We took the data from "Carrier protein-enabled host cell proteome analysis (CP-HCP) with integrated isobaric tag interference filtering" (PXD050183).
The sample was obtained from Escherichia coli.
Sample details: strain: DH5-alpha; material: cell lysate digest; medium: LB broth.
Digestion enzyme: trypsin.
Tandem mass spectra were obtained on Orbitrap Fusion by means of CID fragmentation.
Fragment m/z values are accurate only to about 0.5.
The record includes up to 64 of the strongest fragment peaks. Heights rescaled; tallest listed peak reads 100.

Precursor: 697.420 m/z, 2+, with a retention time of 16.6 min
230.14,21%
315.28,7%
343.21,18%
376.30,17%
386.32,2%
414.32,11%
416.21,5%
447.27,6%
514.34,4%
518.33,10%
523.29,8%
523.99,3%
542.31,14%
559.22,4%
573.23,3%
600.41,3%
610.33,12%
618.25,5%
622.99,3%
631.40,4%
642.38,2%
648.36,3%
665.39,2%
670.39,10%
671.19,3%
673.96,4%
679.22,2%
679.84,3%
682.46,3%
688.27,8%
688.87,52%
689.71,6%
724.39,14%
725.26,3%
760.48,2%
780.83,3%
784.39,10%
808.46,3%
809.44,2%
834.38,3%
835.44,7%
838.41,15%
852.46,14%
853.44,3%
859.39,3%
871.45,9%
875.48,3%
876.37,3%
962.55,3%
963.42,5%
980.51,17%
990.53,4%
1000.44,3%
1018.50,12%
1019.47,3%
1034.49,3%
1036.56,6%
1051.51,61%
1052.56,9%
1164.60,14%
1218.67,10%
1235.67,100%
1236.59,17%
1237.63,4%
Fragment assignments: {"a1+": 315.28, "b1+": 343.21, "y1+": 376.30, "a2+": 386.32, "b2+": 414.32, "a3+": 514.34, "y2+": 523.29, "b3+": 542.31, "y3+": 610.33, "a4+": 642.38, "b4+": 670.39, "parent-H2O++": 688.87, "y4+": 724.39, "y4+ 13C": 725.26, "b5+": 784.39, "y5-H2O+": 834.38, "y5-NH3+": 835.44, "y5+": 852.46, "b6+": 871.45, "y6-H2O+": 962.55, "y6-NH3+": 963.42, "y6+": 980.51, "a7+": 990.53, "b7-H2O+": 1000.44, "b7+": 1018.50, "b7+ 13C": 1019.47, "y7-NH3+": 1034.49, "y7+": 1051.51, "y7+ 13C": 1052.56}
Proposed sequence: (tmt)-IAQQNSFK(tmt)
Reliability: 0.99
Modifications: a TMT 6/10/11-plex tag on the N-terminus and a TMT 6/10/11-plex tag on K8 | Chemical formula: C57[13C]8H106N14[15N]2O17 | Matched intensity: 54% | Backbone bonds with an ion: 7 of 7 | Peptide ends: one end was not made by the enzyme